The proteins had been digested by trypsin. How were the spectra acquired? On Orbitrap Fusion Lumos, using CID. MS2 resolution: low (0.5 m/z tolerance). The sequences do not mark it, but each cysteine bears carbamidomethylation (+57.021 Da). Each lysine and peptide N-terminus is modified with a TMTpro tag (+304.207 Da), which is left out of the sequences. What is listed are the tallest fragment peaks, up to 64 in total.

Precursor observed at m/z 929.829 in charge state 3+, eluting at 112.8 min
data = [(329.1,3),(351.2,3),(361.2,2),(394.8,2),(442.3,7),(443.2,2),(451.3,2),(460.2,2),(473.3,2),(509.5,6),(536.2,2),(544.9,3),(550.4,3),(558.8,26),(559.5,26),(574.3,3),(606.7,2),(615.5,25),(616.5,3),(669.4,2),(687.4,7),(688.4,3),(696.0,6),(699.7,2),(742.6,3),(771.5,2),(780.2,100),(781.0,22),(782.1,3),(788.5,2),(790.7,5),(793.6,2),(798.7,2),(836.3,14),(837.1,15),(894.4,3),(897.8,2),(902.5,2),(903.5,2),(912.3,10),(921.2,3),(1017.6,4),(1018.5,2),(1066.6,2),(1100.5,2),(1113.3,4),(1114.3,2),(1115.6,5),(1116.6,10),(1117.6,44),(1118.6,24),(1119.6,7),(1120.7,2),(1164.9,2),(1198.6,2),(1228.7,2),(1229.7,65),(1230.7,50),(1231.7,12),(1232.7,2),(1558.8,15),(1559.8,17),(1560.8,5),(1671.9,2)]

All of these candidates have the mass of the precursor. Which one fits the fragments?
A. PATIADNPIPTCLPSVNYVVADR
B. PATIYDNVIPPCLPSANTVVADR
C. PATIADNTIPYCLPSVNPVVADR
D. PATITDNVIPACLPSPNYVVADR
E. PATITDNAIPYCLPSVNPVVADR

D, peptide PATITDNVIPACLPSPNYVVADR. In terms of matched b and y ions, the counts are 10 for A, 7 for B, 8 for C, 18 for D and 11 for E.

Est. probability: 99%
Marked peaks: 361.2 y3, 442.3 y4-H2O, 460.2 y4, 558.8 b8++, 559.5 y5 or y10++, 574.3 b3, 615.5 b9++ or y11++, 687.4 b4, 688.4 b4 M+1, 696.0 y12++, 780.2 y14++, 788.5 b5, 836.3 y7 or y15++, 903.5 b6, 1017.6 b7, 1018.5 b7 M+1, 1116.6 b8, 1117.6 y10, 1118.6 y10 M+1, 1229.7 b9, 1558.8 y14, 1559.8 y14 M+1, 1671.9 y15